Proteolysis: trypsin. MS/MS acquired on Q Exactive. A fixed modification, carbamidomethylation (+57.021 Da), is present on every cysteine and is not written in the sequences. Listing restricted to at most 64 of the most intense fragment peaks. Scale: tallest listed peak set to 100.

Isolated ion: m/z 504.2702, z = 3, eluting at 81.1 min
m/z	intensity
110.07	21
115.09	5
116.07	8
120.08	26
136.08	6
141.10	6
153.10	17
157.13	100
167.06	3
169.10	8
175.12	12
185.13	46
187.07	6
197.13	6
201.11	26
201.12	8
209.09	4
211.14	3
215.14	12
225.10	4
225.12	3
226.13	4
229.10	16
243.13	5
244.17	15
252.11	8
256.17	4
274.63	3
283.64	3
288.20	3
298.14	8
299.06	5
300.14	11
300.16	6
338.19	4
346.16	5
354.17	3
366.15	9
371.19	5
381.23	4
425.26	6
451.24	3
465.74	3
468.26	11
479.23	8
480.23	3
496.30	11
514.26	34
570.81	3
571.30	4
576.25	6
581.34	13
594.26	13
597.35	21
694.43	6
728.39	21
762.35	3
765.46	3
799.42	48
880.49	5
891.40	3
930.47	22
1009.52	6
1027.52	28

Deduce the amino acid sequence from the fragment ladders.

For precursor m/z 504.2702 and charge 3+: neutral mass 1509.789 Da.

y-ion series, C-terminus onward, starting at 19.018 (water plus a proton):
y1 175.12: +156.10 = R
y2 288.20: +113.08 = L/I
y3 425.26: +137.06 = H
y4 496.30: +71.04 = A
y5 597.35: +101.05 = T
y6 728.39: +131.04 = M
y7 799.42: +71.03 = A
y8 930.47: +131.05 = M
y9 1027.52: +97.05 = P
From: last y ion; to: whole peptide (MH+); difference: 483.28 = a gap (residues unknown)

Starting from a proton (1.007), the b series reads from the N-terminus:
b2 185.13: +184.12 = maybe A + L/I; order not shown
b3 256.17: +71.04 = A
b4 371.19: +115.02 = D

Given the precursor mass, the b ion at 371.19 and the y ion at 1027.52 break bonds that are 113.09 apart: L/I

From these steps alone: <184.12>ADLPMAMTAHLR. L = Leu or Ile.

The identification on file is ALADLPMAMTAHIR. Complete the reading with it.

The gap of 184.12 is AL, calculated 184.121.
Peptide mass: 1509.780 Da (calculated).

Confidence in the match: highly likely
Explained peaks:
* 110.07 = imm. H
* 157.13 = a2+
* 175.12 = y1+
* 185.13 = b2+
* 187.07 = internal AD
* 201.11 = internal PM-CO
* 211.14 = internal LP
* 229.10 = internal PM
* 256.17 = b3+
* 288.20 = y2+
* 300.14 = internal PMA
* 300.16 = internal LAD
* 371.19 = b4+
* 425.26 = y3+
* 465.74 = y8++
* 496.30 = y4+
* 514.26 = y9++
* 570.81 = y10++
* 597.35 = y5+
* 728.39 = y6+
* 799.42 = y7+
* 930.47 = y8+
* 1027.52 = y9+